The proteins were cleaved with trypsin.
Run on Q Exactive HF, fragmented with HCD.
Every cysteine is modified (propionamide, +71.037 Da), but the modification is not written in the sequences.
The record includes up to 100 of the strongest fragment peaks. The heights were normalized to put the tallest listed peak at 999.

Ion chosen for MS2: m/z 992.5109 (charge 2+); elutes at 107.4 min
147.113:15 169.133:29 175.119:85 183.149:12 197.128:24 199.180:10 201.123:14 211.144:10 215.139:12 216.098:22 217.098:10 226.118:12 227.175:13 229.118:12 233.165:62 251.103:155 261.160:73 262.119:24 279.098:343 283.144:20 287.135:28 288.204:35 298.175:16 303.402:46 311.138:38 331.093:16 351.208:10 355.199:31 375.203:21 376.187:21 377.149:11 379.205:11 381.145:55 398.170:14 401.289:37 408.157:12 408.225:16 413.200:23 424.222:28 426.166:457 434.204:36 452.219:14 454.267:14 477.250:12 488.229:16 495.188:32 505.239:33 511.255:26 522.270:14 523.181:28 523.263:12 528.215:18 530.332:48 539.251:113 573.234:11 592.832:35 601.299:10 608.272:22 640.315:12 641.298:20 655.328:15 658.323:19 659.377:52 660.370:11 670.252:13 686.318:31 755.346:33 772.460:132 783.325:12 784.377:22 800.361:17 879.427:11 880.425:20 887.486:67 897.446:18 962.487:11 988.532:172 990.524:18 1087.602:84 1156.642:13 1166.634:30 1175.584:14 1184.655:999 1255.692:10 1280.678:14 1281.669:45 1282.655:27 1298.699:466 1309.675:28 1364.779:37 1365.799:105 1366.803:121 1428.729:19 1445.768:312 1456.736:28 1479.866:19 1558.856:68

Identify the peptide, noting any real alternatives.
  DYFLFNPVTDIEEIIR (99%)

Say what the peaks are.
ion	m/z
int(PV-CO)	169.133
y1	175.119
int(PV)	197.128
int(II-CO)	199.180
int(VT)	201.123
int(II)	227.175
int(DI)	229.118
int(FL-CO)	233.165
a2	251.103
int(FL)	261.160
int(FN)	262.119
b2	279.098
int(YF-CO)	283.144
y2	288.204
int(PVT)	298.175
int(YF)	311.138
int(LFN)	375.203
a3	398.170
y3	401.289
b3-H2O	408.157
int(YFL)	424.222
b3	426.166
a4	511.255
int(FLFN)	522.270
y4	530.332
b4	539.251
y10(2+)	592.832
int(PVTDIE)	655.328
a5	658.323
y5	659.377
b5	686.318
y6	772.460
b6	800.361
y7	887.486
y8	988.532
y9	1087.602
y10	1184.655
y11-H2O	1280.678
y11-NH3	1281.669
y11	1298.699
y12-NH3	1428.729
y12	1445.768
y13	1558.856

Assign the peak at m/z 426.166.
That's b3 at m/z 426.166, in other words the first 3 residues (DYF), charge 1+.